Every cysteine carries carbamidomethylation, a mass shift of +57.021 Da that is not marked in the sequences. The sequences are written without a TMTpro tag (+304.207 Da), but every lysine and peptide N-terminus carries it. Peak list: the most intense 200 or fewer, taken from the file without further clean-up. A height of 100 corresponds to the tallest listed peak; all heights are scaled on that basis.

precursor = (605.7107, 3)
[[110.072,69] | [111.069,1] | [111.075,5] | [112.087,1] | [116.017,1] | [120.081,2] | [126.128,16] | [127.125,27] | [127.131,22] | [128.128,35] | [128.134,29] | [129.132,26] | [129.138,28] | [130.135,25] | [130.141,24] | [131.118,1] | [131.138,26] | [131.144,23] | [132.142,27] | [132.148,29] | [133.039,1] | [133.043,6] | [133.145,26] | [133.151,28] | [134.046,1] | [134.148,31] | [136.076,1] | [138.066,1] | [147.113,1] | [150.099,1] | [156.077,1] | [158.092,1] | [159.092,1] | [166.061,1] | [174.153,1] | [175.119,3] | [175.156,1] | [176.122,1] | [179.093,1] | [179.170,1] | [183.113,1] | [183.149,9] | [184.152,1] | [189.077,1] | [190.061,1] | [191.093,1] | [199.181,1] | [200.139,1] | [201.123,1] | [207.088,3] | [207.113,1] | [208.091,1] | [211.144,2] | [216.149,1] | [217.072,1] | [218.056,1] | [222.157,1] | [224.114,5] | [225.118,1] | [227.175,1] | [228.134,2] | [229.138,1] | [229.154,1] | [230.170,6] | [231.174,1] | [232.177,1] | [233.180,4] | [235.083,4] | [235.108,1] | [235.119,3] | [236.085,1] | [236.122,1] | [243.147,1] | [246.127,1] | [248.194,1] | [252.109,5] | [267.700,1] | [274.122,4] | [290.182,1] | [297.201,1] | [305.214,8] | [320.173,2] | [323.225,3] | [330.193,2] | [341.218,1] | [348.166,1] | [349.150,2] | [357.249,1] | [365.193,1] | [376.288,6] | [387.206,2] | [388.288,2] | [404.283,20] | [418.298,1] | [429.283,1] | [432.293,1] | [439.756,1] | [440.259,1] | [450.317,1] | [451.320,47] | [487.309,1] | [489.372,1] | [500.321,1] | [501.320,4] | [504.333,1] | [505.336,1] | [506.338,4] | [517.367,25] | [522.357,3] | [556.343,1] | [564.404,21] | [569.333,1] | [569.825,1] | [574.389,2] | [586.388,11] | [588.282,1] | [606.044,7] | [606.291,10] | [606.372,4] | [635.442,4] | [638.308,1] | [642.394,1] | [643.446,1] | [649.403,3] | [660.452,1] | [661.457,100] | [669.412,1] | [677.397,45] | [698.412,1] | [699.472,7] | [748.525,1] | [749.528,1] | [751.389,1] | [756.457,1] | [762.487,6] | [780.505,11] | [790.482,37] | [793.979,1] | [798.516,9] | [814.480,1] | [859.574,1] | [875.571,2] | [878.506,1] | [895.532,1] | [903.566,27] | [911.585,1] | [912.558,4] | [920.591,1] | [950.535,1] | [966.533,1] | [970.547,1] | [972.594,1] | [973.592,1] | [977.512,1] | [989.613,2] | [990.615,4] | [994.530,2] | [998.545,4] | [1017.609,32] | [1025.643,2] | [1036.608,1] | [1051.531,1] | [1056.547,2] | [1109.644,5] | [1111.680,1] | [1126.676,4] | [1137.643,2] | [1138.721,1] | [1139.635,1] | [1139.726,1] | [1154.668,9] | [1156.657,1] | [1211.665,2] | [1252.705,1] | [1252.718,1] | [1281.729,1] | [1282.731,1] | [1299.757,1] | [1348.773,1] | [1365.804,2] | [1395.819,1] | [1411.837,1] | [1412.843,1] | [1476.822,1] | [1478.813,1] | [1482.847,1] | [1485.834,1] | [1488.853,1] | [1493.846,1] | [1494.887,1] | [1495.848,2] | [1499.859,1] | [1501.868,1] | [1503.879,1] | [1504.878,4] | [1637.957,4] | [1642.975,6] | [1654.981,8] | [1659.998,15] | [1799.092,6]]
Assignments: 451.320 = y1 +K; 564.404 = y2 +I; 661.457 = y3 +P; 798.516 = y4 +H; 912.558 = y5 +N; 1025.643 = y6 +L; 1138.721 = y7 +I; 1411.837 = y9 +IC; 404.283 = b1 +V; 517.367 = b2 +I; 677.397 = b3 +C; 790.482 = b4 +I; 903.566 = b5 +L; 1017.609 = b6 +N; 1154.668 = b7 +H; 643.446 = y3-H2O; 780.505 = y4-H2O; 895.532 = y5-NH3; 1281.729 = y8-NH3; 1137.643 = b7-NH3; 376.288 = a1; 489.372 = a2; 649.403 = a3; 762.487 = a4; 875.571 = a5; 989.613 = a6; 1126.676 = a7; 183.149 = int PI-CO; 199.181 = int IL-CO; 200.139 = int LN-CO; 211.144 = int PI; 224.114 = int NH-CO; 227.175 = int IL; 228.134 = int LN; 235.119 = int HP; 246.127 = int IC-CO; 252.109 = int NH; 274.122 = int IC; 341.218 = int ILN; 365.193 = int LNH; 387.206 = int ICI; 110.072 = immonium H; 133.043 = immonium C(cam); 305.214 = intact tag; 126.128 = reporter ion; 127.125 = reporter ion; 127.131 = reporter ion; 128.128 = reporter ion; 128.134 = reporter ion; 129.132 = reporter ion; 129.138 = reporter ion; 130.135 = reporter ion; 130.141 = reporter ion; 131.138 = reporter ion; 131.144 = reporter ion; 132.142 = reporter ion; 132.148 = reporter ion; 133.145 = reporter ion; 133.151 = reporter ion; 134.148 = reporter ion; 111.075 = immonium H iso1; 134.046 = immonium C(cam) iso1; 184.152 = int PI-CO iso1; 225.118 = int NH-CO iso1; 229.138 = int LN iso1; 236.122 = int HP iso1; 1139.726 = y7 iso1; 1282.731 = y8-NH3 iso1; 1412.843 = y9 iso1
Hits:
#1 VICILNHPIK (0.99)
Formula: C71[13C]14H145N17[15N]4O19S; Theoretical neutral mass: 1814.1097 Da; Bond coverage: 9 of 9; Protein match: Rab GDP dissociation inhibitor (GDI2, A0A9F3QTF2); Location: 287-296; Protein's organism: Python bivittatus; Neutral mass: 1814.110 Da; Residues whose order the peaks leave open: none

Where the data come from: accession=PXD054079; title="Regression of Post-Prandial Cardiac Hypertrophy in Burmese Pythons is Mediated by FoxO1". Sample species: Python bivittatus. Recorded for this sample: material: heart ventricle tissue; mixed: pooled feeding timepoints (TMT multiplex). Protease for the digest: trypsin. MS/MS acquired on Q Exactive HF-X. Fragment m/z values are singly charged equivalents where a charge could be assigned, and as recorded otherwise.